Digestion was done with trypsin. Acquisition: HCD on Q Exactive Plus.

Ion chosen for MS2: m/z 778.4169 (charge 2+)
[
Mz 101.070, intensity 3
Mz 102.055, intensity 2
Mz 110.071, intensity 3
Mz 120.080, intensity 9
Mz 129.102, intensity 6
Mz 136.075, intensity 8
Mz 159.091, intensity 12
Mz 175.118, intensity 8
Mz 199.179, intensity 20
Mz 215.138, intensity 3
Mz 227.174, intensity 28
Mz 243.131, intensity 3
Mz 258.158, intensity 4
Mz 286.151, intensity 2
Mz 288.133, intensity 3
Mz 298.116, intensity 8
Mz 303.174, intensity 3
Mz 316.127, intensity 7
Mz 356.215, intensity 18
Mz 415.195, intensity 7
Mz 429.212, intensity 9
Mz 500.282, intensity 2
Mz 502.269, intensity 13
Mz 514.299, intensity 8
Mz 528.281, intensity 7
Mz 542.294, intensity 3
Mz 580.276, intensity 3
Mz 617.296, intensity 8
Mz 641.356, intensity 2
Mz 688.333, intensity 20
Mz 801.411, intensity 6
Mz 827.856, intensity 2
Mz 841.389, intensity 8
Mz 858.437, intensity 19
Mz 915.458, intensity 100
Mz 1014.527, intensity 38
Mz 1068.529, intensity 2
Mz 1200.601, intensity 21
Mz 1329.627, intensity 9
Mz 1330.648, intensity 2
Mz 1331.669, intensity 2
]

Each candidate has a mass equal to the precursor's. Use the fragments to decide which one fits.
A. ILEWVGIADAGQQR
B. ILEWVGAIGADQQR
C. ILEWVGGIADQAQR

C - ILEWVGGIADQAQR. b and y ions that find a matching peak: 10 for A, 11 for B and 14 for C.

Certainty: 99%
What each peak is: 101.070: imm Q; 102.055: imm E; 159.091: imm W; 175.118: y1; 199.179: a2; 215.138: internal LE-CO; 227.174: b2; 243.131: internal LE; 286.151: y2-NH3; 288.133: internal EW-CO; 298.116: internal EW-H2O; 303.174: y2; 316.127: internal EW; 356.215: b3; 415.195: internal EWV; 429.212: internal LEW; 502.269: y4; 514.299: a4; 528.281: internal LEWV; 542.294: b4; 617.296: y5; 641.356: b5; 688.333: y6; 801.411: y7; 858.437: y8; 915.458: y9; 1014.527: y10; 1200.601: y11